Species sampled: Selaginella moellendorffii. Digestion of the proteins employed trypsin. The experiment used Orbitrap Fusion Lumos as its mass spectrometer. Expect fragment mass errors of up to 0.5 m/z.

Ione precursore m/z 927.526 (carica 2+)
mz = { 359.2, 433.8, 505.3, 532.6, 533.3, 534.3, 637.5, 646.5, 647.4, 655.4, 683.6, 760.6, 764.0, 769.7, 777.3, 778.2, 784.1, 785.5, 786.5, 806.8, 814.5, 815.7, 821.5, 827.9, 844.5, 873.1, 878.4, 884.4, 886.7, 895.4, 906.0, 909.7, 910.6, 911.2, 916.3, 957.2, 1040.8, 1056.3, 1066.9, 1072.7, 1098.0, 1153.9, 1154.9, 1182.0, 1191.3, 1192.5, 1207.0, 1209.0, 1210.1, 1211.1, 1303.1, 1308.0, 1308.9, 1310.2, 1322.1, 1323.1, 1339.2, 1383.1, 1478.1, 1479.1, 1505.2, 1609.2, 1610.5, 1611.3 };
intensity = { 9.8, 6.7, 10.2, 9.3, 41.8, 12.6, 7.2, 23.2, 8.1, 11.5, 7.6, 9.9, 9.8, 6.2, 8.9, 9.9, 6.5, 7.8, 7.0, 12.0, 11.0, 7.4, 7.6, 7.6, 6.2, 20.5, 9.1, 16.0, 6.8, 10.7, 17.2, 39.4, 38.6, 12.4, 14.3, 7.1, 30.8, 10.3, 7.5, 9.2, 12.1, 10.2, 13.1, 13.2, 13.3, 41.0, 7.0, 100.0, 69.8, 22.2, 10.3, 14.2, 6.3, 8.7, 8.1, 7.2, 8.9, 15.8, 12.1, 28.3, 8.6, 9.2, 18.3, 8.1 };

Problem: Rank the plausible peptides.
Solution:
1. (ac)-M(ox)EDVLPALLLQTILAR 0.99

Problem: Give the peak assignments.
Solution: 505.3 is a4, 533.3 is b4, 534.3 is b4 M+1, 646.5 is b5, 647.4 is b5 M+1, 683.6 is y6-H2O, 814.5 is b7, 815.7 is b7 M+1, 909.7 is b8-H2O, 1040.8 is y9, 1153.9 is b10, 1209.0 is y11, 1210.1 is y11 M+1, 1322.1 is y12, 1323.1 is y12 M+1, 1383.1 is b12, 1478.1 is b13-H2O, 1479.1 is b13-NH3, 1609.2 is b14